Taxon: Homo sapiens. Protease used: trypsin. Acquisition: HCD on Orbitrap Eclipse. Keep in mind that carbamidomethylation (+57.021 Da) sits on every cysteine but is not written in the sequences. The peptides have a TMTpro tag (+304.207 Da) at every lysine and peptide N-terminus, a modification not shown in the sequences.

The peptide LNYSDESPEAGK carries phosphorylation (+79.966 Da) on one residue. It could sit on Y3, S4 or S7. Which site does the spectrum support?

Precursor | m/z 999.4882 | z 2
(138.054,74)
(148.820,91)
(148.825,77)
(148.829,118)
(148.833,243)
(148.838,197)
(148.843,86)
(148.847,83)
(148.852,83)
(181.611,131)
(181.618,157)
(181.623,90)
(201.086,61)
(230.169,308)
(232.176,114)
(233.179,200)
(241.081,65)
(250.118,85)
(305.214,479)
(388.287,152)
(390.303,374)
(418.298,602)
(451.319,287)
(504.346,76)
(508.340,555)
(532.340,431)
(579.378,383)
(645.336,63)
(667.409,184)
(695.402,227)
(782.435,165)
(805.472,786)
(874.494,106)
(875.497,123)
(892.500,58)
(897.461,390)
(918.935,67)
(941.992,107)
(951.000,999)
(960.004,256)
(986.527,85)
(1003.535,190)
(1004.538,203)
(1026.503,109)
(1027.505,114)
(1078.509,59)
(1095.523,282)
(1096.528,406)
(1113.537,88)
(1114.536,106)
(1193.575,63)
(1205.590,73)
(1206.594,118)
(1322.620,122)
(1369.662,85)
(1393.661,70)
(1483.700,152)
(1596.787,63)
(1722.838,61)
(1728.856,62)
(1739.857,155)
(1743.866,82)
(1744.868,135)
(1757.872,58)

Position of the modification: S7. Written out: LNYSDES[Phospho]PEAGK. The ion evidence from b4 at 782.435, b5 at 897.461 and b6 at 1026.503 matches a modified S7 and not a modification on S4. Take b3 at 695.402, b4 at 782.435 and b5 at 897.461: this evidence fits S7 and not Y3.

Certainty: confident
Explained peaks: EA internal = 201.086, tag ion = 305.214, a1 = 390.303, b1 = 418.298, y1 = 451.319, a2 = 504.346, y2 = 508.340, b2 = 532.340, y3 = 579.378, a3 = 667.409, b3 = 695.402, b4 = 782.435, y5 = 805.472, y6-98 = 874.494, b5 = 897.461, y7-98 = 1003.535, y7-98 iso1 = 1004.538, b6 = 1026.503, b6 iso1 = 1027.505, b7-98 = 1095.523, y9-98 = 1205.590